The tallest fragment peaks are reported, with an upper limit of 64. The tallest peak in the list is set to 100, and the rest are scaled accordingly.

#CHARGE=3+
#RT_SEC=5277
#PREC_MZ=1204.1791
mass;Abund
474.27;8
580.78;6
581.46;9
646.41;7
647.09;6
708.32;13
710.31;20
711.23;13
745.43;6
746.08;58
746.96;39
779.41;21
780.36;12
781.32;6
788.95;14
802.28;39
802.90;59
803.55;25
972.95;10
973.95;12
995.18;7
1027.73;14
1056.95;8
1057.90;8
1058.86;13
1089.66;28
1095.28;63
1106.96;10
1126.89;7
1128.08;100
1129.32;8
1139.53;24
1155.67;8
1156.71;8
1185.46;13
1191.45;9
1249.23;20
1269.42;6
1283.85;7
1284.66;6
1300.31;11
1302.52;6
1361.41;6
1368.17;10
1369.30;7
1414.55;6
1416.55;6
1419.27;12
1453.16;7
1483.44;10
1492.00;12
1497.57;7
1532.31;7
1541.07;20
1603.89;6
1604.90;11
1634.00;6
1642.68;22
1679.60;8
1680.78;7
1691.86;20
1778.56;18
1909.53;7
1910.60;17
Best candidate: [+229.1629]-MLPHAPGVQMQAIPEDAVHEDS[+79.9663]GDEDGEDPD - 0.99
Monoisotopic mass: 3609.5116 Da; Error: +1.1 ppm; Bonds covered: 15 of 30; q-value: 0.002; From protein: Histone deacetylase 2 (HDAC2, Q92769); Species: Homo sapiens; Specificity: one end was not made by the enzyme; Order not fixed by the main ion series: M1-L2, P3-H4, G7-Q9, E15-D16, A17-V18, D21-E25, D26-D31
Explained peaks: 474.27 b2 | 580.78 b9++ | 646.41 b10++ | 647.09 y6 | 708.32 b4 | 710.31 b11++ | 746.08 b12++ | 779.41 b5 | 780.36 b5 13C | 802.90 b13++ | 972.95 b16++ | 1057.90 b18++ | 1095.28 b29-H3PO4+++ | 1126.89 b19++ | 1191.45 b20++ | 1368.17 y25++ | 1416.55 y26++ | 1497.57 y14-H3PO4 | 1603.89 b13 | 1909.53 y18-H3PO4 | 1910.60 y17

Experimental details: This sample is of Homo sapiens origin. Experimental condition: strain: HEK293T; material: cells; extract: phosphopeptide enrichment (Fe-NTA); fraction: 5. Enzyme: trypsin. Instrument: Orbitrap Fusion Lumos (fragmentation by CID). Expect fragment mass errors of up to 0.5 m/z.